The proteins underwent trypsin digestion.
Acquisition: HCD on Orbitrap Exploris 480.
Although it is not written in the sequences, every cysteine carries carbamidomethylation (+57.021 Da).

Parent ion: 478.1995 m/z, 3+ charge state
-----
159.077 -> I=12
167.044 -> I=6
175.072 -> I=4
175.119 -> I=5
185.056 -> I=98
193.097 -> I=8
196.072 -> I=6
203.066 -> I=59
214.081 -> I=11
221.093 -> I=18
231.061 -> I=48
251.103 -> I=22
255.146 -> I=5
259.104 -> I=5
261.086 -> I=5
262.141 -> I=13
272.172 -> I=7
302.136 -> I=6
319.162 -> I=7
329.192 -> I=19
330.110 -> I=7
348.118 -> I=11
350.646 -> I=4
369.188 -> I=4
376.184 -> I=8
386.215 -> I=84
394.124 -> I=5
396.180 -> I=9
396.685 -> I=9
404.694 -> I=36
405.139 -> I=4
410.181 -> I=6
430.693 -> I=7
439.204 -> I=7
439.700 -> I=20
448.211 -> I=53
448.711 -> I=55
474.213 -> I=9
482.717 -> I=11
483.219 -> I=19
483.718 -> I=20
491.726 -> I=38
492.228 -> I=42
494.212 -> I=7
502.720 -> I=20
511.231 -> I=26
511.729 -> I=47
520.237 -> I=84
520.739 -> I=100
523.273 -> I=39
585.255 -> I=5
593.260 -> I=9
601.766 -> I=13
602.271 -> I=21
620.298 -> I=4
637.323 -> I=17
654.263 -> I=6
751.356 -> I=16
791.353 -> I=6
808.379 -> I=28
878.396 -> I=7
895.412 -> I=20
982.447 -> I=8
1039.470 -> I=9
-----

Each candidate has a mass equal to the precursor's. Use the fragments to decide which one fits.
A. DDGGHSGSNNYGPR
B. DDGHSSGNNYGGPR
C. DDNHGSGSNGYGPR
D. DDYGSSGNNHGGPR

D
The matched b and y ions number 5 for A, 6 for B, 5 for C and 21 for D.

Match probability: 99%
Annotation: 175.072 = int. SS; 175.119 = y1; 193.097 = int. YG-CO; 203.066 = a2; 221.093 = int. YG; 231.061 = b2; 255.146 = y2-NH3; 259.104 = int. SGN; 262.141 = y5++; 272.172 = y2; 319.162 = y6++; 329.192 = y3; 369.188 = y4-NH3; 376.184 = y7++; 386.215 = y4; 394.124 = b3; 396.180 = y8-NH3++; 396.685 = y8-NH3++ iso1; 404.694 = y8++; 439.204 = y9-H2O++; 439.700 = y9-NH3++; 448.211 = y9++; 448.711 = y9++ iso1; 482.717 = y10-H2O++; 491.726 = y10++; 492.228 = y10++ iso1; 511.231 = y11-H2O++; 511.729 = y11-NH3++; 520.237 = y11++; 520.739 = y11++ iso1; 523.273 = y5; 593.260 = y12-NH3++; 601.766 = y12++; 637.323 = y6; 751.356 = y7; 791.353 = y8-NH3; 808.379 = y8; 895.412 = y9; 982.447 = y10; 1039.470 = y11